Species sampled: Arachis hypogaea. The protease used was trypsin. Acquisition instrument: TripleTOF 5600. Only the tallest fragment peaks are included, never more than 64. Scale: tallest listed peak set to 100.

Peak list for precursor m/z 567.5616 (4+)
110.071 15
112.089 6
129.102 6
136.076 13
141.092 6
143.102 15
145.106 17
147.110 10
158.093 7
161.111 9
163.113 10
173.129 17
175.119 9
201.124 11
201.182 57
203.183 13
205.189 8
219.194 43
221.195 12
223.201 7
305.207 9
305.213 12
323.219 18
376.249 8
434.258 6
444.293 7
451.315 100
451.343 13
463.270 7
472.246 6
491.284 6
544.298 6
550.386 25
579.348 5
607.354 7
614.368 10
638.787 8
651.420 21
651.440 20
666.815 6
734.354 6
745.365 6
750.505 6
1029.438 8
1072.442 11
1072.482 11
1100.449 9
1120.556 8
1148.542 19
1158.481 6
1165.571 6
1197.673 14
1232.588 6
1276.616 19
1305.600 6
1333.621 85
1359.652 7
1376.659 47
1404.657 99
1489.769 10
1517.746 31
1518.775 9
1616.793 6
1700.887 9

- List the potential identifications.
    [+304.2054]-GENEREEQGAIVTVK[+304.2054] (confidence 99%)

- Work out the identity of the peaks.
  * 451.32 = y1
* 1404.66 = b10
* 1333.62 = b9
* 1376.66 = a10
* 1517.75 = b11
* 550.39 = y2
* 651.44 = y3
* 1148.54 = b7
* 1276.62 = b8
* 173.13 = VT-CO internal
* 305.21 = cleaved tag
* 201.12 = VT internal
* 1120.56 = a7
* 750.51 = y4
* 1616.79 = b12
* 491.28 = b2
* 734.35 = b4

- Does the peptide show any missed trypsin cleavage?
  Yes, 1: after R5.

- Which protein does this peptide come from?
  Arachin Ahy-3 (Q647H2), residues 257 to 271; the same sequence is also encoded elsewhere (other genes: 3).

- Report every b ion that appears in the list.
  b2, b4, b7, b8, b9, b10, b11 and b12.